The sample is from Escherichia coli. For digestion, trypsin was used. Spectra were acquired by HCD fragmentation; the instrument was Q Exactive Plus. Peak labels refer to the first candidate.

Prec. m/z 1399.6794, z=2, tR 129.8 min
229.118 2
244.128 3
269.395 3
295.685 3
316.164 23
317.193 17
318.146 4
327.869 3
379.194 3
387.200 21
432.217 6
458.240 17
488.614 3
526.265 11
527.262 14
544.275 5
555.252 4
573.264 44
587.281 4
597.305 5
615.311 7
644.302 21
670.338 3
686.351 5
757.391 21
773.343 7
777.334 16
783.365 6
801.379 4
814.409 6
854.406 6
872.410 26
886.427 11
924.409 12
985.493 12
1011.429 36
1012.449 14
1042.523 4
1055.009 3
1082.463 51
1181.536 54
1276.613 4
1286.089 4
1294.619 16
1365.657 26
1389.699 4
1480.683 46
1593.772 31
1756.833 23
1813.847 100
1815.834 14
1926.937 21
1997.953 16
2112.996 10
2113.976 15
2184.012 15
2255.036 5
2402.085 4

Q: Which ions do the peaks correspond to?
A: y3 +AAR at 317.19, y4 +D at 432.22, y7 +SEE at 777.33, y8 +F at 924.41, y9 +S at 1011.43, y10 +A at 1082.46, y11 +V at 1181.54, y12 +I at 1294.62, y13 +A at 1365.66, y14 +D at 1480.68, y15 +L at 1593.77, y16 +Y at 1756.83, y17 +G at 1813.85, y18 +I at 1926.94, y19 +A at 1997.95, y20 +D at 2113.00, y21 +A at 2184.01, b2 +EV at 229.12, b5 +PAF at 544.28, b6 +A at 615.31, b7 +A at 686.35, b8 +D at 801.38, b9 +A at 872.41, b10 +I at 985.49, b11 +G at 1042.52, y12-H2O at 1276.61, b4-H2O at 379.19, b5-H2O at 526.27, b6-H2O at 597.31, b8-H2O at 783.37, b9-H2O at 854.41, PAF internal at 316.16, PAFA internal at 387.20, PAFAA internal at 458.24, PAFAAD internal at 573.26

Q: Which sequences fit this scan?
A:
- EVPAFAADAIGYLDAIVASFSEEDAAR 99%